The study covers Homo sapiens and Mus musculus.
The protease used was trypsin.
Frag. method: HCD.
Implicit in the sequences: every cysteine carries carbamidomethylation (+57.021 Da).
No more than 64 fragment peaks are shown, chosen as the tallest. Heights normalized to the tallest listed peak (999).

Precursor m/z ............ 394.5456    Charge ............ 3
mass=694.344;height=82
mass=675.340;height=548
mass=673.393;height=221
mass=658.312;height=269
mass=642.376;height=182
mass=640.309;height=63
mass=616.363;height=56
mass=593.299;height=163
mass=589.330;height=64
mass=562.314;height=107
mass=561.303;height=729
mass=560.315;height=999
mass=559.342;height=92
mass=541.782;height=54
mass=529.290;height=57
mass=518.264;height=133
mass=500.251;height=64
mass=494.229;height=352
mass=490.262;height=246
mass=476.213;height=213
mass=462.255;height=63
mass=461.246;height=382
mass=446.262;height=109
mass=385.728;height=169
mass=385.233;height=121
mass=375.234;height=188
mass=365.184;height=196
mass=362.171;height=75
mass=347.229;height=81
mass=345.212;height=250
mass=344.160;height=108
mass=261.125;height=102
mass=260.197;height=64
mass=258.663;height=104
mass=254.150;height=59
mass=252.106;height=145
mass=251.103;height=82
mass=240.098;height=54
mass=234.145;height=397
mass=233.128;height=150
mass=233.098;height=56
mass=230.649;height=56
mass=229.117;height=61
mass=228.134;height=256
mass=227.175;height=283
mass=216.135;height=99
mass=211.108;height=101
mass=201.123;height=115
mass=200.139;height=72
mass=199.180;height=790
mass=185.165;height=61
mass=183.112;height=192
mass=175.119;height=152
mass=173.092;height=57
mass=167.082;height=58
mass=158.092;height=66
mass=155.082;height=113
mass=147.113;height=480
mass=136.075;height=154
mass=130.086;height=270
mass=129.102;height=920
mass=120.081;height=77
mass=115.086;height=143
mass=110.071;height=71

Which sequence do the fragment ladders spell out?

The precursor appears at m/z 394.5456 with charge 3+; its neutral mass is 1180.615 Da.

y series, C-terminal residue first, counted from water plus a proton (19.018):
y1 147.113: +128.095 = K
y2 234.145: +87.032 = S
y3 365.184: +131.039 = M
y4 494.229: +129.045 = E
y5 593.299: +99.070 = V
y6 694.344: +101.045 = T
Between the last y ion and the whole peptide (MH+): 487.28 = a stretch of undetermined residues

These singly charged ions give only part of the sequence: <487.28>TVEMSK.

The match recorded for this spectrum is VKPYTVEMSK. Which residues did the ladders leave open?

Gap 487.28 -> VKPY (487.279)
Peptide mass: 1180.616 Da (calculated).

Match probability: 99%
Matched peaks:
y1-H2O	129.102
y1	147.113
y2	234.145
y4	494.229
y1-NH3	130.086
y4-H2O	476.213
y3	365.184
y5	593.299
imm. Y	136.075
b9^2	518.264
int PYT-H2O	344.160
y2-H2O	216.135
y6	694.344
int PYT	362.171
b5	589.330
y9^2	541.782